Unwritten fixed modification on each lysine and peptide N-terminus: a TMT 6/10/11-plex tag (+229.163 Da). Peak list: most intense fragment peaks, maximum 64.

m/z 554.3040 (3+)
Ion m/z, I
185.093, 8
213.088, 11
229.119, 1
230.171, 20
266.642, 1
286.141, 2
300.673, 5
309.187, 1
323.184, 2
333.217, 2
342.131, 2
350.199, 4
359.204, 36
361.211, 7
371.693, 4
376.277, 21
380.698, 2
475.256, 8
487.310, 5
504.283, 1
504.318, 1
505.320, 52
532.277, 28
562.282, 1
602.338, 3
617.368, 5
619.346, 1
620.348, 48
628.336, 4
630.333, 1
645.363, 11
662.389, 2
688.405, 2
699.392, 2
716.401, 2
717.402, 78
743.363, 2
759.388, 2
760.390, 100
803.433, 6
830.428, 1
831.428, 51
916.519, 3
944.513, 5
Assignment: MNGLDAIPDEK
Match confidence: secure, 99%
Mods: only the fixed ones | Precursor mass error: -0.3 ppm | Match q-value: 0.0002 | Order not shown by the fragments: none
Annotated peaks:
b5	760.390
y4	717.402
y2	505.320
b6	831.428
y3	620.348
y4^2	359.204
b3	532.277
y1	376.277
whole tag	230.171
b4	645.363
int PD	213.088
int PD-CO	185.093
b2	475.256
b1	361.211
a6	803.433
y2-H2O	487.310
a4	617.368
b7	944.513
y4-H2O^2	350.199
b4-NH3	628.336
y3-H2O	602.338
a7	916.519
a1	333.217
int PDE	342.131
b5-NH3	743.363
int GLD	286.141
y4-H2O	699.392
int LD	229.119
a3	504.283

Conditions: Sample origin: Drosophila melanogaster. Experimental condition: run type: fraction series; strain: w1118; material: thorax (skeletal muscle), male; mixed conditions: age 1 week and 8 weeks; fraction: 12. Digestion was done with trypsin. How were the spectra acquired? On Orbitrap Fusion, using HCD.